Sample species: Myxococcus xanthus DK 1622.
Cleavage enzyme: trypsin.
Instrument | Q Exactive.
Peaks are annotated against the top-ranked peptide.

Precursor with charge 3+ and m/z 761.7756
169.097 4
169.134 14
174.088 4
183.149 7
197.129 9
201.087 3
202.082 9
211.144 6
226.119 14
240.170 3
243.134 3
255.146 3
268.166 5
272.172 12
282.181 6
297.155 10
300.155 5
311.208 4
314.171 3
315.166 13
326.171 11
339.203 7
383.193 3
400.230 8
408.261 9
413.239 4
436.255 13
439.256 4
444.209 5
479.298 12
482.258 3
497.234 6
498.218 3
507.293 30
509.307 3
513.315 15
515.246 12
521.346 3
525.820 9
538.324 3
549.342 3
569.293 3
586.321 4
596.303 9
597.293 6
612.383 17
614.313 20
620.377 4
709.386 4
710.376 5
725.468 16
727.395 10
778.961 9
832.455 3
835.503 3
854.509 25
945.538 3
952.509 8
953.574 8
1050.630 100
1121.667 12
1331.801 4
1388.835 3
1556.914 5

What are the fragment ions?
* 272.172 = y2 +PR
* 400.230 = y3 +Q
* 513.315 = y4 +I
* 612.383 = y5 +V
* 725.468 = y6 +I
* 854.509 = y7 +E
* 953.574 = y8 +V
* 1050.630 = y9 +P
* 525.820 = y9^2
* 1121.667 = y10 +A
* 1331.801 = y12 +PL
* 1388.835 = y13 +G
* 1556.914 = y15 +PA
* 778.961 = y15^2
* 835.503 = y16^2 +I
* 202.082 = b2 +NS
* 315.166 = b3 +I
* 444.209 = b4 +E
* 515.246 = b5 +A
* 614.313 = b6 +V
* 727.395 = b7 +I
* 952.509 = b10 +PAG
* 255.146 = y2-NH3
* 297.155 = b3-H2O
* 497.234 = b5-H2O
* 498.218 = b5-NH3
* 596.303 = b6-H2O
* 597.293 = b6-NH3
* 709.386 = b7-H2O
* 710.376 = b7-NH3
* 174.088 = a2
* 586.321 = a6
* 169.097 = int(PA)
* 169.134 = int(PV-CO)
* 183.149 = int(IP-CO)
* 197.129 = int(PV)
* 201.087 = int(EA)
* 211.144 = int(IP)
* 226.119 = int(QP)
* 243.134 = int(IE)
* 268.166 = int(GPL)
* 282.181 = int(IPA)
* 300.155 = int(EAV)
* 314.171 = int(IEA)
* 326.171 = int(PVE)
* 339.203 = int(IQP)
* 413.239 = int(IEAV)
* 436.255 = int(PAGPL)
* 439.256 = int(PVEI)
* 507.293 = int(PAGPLA)
* 538.324 = int(PVEIV)

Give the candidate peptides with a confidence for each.
NSIEAVIPAGPLAPVEIVIQPR, probability 99%

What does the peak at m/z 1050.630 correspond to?
m/z 1050.630 is assigned as y9, that is, the last 9 residues (PVEIVIQPR), charge 1+.